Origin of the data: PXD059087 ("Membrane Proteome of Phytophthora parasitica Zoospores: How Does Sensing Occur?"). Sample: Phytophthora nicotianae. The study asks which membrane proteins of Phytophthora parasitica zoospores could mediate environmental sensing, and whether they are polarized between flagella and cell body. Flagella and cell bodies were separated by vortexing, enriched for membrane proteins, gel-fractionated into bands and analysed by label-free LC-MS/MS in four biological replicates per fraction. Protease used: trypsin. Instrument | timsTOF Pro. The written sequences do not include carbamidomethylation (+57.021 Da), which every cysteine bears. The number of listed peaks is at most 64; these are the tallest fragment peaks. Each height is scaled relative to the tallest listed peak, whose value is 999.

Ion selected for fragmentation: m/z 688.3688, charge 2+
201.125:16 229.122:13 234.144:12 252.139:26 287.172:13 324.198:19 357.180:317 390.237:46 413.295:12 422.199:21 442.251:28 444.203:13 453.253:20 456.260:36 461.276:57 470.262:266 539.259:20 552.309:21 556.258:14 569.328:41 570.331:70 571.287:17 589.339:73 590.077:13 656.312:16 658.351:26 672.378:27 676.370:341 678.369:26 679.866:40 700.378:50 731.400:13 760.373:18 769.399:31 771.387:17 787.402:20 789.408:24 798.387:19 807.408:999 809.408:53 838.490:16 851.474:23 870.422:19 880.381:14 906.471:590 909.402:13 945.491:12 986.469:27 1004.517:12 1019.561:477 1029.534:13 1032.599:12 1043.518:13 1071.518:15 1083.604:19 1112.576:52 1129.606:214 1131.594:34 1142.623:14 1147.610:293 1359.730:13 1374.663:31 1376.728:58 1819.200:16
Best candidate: DIQLVMSQAGVSK
Probability: 99%
Modified residues: none; Precursor error: +3.9 ppm; Share of listed intensity explained: 82%; Cleavages seen: 10 of 12; Measured neutral mass: 1374.723 Da
Assigned peaks: y8 = 807.408, y9 = 906.471, y10 = 1019.561, y7 = 676.370, b3 = 357.180, y11 = 1147.610, b4 = 470.262, y11-H2O = 1129.606, y6 = 589.339, y5 = 461.276, b6 = 700.378, y4 = 390.237, b5 = 569.328, precursor-NH3++ = 679.866, b7-H2O = 769.399, a6 = 672.378, y7-H2O = 658.351, y8-H2O = 789.408, b5-NH3 = 552.309, b7 = 787.402, a2 = 201.125, b10 = 1043.518, b2 = 229.122, y2 = 234.144